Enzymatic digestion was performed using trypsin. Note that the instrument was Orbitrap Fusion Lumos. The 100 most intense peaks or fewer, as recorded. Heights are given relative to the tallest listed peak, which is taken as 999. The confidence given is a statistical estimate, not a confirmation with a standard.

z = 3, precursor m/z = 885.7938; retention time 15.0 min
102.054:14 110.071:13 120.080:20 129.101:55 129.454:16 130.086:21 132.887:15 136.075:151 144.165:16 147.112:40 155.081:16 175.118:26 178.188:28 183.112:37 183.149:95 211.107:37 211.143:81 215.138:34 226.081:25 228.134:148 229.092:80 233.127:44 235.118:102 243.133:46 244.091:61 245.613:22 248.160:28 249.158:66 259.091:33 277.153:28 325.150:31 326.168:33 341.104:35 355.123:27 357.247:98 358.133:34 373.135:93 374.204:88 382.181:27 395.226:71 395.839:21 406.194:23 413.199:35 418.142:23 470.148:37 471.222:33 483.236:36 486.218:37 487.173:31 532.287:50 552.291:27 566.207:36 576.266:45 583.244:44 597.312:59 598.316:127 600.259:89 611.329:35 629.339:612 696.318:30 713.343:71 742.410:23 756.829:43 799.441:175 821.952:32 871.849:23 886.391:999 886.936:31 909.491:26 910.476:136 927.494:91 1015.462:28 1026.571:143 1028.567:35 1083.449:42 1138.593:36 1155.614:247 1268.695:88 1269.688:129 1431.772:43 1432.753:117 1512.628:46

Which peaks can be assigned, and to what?
102.054 Imm-E, 110.071 Imm-H, 120.080 Imm-F, 129.101 y1-H2O, 130.086 y1-NH3, 136.075 Imm-Y, 147.112 y1, 183.149 internal PI-CO, 211.107 b2-NH3, 211.143 internal PI, 215.138 internal EI-CO, 226.081 internal NE-H2O, 228.134 b2, 229.092 internal NN, 235.118 internal PH, 243.133 internal EI, 244.091 internal NE, 248.160 y2, 249.158 internal IY-CO, 259.091 internal EE, 277.153 internal IY, 325.150 b3-NH3, 326.168 internal DPI, 355.123 internal NEE-H2O, 358.133 internal NNE, 373.135 internal NEE, 374.204 internal PIY, 395.226 y3, 406.194 internal YIE, 413.199 internal SDPI, 471.222 b4, 483.236 internal PHFT, 486.218 internal NEEI, 487.173 internal NNEE, 532.287 y4, 600.259 b5, 611.329 y5-H2O, 629.339 y5, 696.318 b6-NH3, 713.343 b6, 799.441 y7, 909.491 y8-H2O, 910.476 y8-NH3, 927.494 y8, 1026.571 y9, 1028.567 y18^2, 1138.593 y10-NH3, 1155.614 y10, 1268.695 y11, 1269.688 y11 iso1, 1431.772 y12

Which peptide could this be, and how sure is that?
INNEEIVSDPIYIEVQGLPHFTK
Confidence in the match: 0.99

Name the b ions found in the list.
b2, b4, b5 and b6.